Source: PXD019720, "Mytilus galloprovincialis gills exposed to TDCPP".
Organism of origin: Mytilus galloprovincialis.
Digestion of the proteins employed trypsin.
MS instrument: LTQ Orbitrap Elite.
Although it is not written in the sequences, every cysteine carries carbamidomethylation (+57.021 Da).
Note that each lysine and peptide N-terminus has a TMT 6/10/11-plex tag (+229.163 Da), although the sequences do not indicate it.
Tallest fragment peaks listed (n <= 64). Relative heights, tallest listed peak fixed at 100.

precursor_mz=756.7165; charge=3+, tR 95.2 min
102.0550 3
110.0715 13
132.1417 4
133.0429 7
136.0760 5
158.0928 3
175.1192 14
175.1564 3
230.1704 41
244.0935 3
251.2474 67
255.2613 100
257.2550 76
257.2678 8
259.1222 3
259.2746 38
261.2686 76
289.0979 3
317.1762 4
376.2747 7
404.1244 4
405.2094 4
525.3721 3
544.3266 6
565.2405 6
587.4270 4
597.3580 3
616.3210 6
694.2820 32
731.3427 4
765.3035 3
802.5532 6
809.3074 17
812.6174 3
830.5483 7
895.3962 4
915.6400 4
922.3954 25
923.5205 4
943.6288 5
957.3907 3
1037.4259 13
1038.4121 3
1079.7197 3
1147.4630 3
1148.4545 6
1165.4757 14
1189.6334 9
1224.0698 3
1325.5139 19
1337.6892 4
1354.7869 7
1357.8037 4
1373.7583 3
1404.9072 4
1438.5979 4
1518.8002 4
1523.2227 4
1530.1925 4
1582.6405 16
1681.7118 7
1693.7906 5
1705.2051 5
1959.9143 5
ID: KVGSLCQDIDECTER (0.99)
Molecular formula: C87[13C]8H160N24[15N]2O33S2
Theoretical neutral mass: 2267.1292 Da
Precursor error: -0.7 ppm
Share of listed intensity explained: 34%
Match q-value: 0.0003
Protein: Uncharacterized protein (MGAL_10B012551, A0A8B6H523)
Species: Mytilus galloprovincialis
Peaks accounted for:
102.0550 3 Imm-E
110.0715 13 ?
132.1417 4 ?
133.0429 7 Imm-C(cam)
136.0760 5 ?
158.0928 3 y1-NH3+
175.1192 14 y1+
175.1564 3 ?
230.1704 41 intact tag
244.0935 3 ?
251.2474 67 ?
255.2613 100 ?
257.2550 76 ?
257.2678 8 ?
259.1222 3 ?
259.2746 38 ?
261.2686 76 ?
289.0979 3 ?
317.1762 4 ?
376.2747 7 ?
404.1244 4 internal-CQD
405.2094 4 y3+
525.3721 3 ?
544.3266 6 ?
565.2405 6 y4+
587.4270 4 b1+
597.3580 3 ?
616.3210 6 ?
694.2820 32 y5+
731.3427 4 ?
765.3035 3 ?
802.5532 6 a4+
809.3074 17 y6+
812.6174 3 ?
830.5483 7 b4+
895.3962 4 ?
915.6400 4 a5+
922.3954 25 y7+
923.5205 4 ?
943.6288 5 b5+
957.3907 3 ?
1037.4259 13 y8+
1038.4121 3 ?
1079.7197 3 ?
1147.4630 3 y9-H2O+
1148.4545 6 y9-NH3+
1165.4757 14 y9+
1189.6334 9 ?
1224.0698 3 ?
1325.5139 19 y10+
1337.6892 4 ?
1354.7869 7 ?
1357.8037 4 ?
1373.7583 3 ?
1404.9072 4 ?
1438.5979 4 y11+
1518.8002 4 ?
1523.2227 4 ?
1530.1925 4 ?
1582.6405 16 y13+
1681.7118 7 y14+
1693.7906 5 ?
1705.2051 5 ?
1959.9143 5 ?